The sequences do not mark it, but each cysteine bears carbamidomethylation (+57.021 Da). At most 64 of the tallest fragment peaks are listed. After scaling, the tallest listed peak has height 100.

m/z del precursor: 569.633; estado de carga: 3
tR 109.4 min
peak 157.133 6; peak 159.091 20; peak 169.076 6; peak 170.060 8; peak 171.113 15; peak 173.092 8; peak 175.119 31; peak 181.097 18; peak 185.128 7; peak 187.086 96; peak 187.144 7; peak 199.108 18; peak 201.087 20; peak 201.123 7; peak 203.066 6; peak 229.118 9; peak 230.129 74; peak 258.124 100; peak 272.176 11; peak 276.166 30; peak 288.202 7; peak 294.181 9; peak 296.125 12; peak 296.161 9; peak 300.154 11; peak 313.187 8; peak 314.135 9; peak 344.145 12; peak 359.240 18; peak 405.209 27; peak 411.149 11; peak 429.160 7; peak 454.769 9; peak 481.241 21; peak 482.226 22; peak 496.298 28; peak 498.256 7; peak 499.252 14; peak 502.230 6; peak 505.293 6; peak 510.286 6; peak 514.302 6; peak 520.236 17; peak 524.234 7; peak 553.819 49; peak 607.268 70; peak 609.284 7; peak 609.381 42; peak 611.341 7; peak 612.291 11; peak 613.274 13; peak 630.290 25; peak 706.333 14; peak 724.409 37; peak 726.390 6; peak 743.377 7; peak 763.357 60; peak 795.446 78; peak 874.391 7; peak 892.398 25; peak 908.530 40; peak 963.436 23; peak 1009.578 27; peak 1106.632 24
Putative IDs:
1. AWIDDPTLADLHALR - 99%
Elemental formula: C77H119N21O23; Calculated mass: 1705.8788 Da; Matched intensity: 54%; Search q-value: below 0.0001; Protein's organism: Ruegeria pomeroyi; Residues whose order the peaks leave open: A1-W2, I3-D5
Fragment ions: internal LA-CO = 157.133 | Imm-W = 159.091 | internal PT-CO = 171.113 | y1 = 175.119 | internal PT-H2O = 181.097 | internal LA = 185.128 | internal PT = 199.108 | internal ID-CO = 201.123 | internal ID = 229.118 | a2 = 230.129 | b2 = 258.124 | y2 = 288.202 | internal DPT-H2O = 296.125 | internal LAD = 300.154 | internal DPT = 314.135 | internal IDD = 344.145 | y3 = 359.240 | internal DDPT = 429.160 | y8²⁺ = 454.769 | y4 = 496.298 | internal PTLAD = 498.256 | y9²⁺ = 505.293 | y10²⁺ = 553.819 | y5 = 609.381 | internal PTLADL = 611.341 | y6 = 724.409 | y7 = 795.446 | y8 = 908.530 | y9 = 1009.578 | y10 = 1106.632
Probably mixed in: QALADMIAEGVSDETR/3 at m/z 569.27, with y2 = 276.166 | b3 = 313.187 | y3 = 405.209 | b5 = 499.252 | y4 = 520.236 | y5 = 607.268 | b6 = 630.290 | y6 = 706.333 | b7 = 743.377 | y7 = 763.357 | y8 = 892.398 | y9 = 963.436

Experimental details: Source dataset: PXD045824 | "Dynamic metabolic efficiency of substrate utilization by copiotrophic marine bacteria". The study's record names Alteromonas macleodii and Ruegeria pomeroyi DSS-3. Conditions of this sample: strain: DSS-3; material: cells; medium: acetate. Proteins were subjected to digestion with trypsin. Note that the instrument was Orbitrap Fusion.